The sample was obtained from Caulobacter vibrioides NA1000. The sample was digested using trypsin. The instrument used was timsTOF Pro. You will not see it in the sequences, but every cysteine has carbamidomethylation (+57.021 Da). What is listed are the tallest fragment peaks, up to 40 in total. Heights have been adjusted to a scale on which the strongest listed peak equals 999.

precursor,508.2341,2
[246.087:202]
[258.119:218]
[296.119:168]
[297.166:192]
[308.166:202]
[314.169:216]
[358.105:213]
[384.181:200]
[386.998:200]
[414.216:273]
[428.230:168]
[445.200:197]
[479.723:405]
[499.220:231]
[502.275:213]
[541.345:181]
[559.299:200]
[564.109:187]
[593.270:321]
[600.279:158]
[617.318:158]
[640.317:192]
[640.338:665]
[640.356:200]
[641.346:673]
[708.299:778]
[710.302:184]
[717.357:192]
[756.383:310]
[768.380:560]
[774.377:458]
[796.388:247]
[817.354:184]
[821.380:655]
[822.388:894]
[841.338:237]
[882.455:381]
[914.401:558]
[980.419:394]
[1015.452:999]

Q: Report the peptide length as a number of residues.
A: The peptide has 9 residues.

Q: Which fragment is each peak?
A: 445.200 y4-NH3; 479.723 y8++; 593.270 y5; 708.299 y6; 821.380 y7; 841.338 b8

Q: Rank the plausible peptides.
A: {"GHIDMSAER": "very high, 99%"}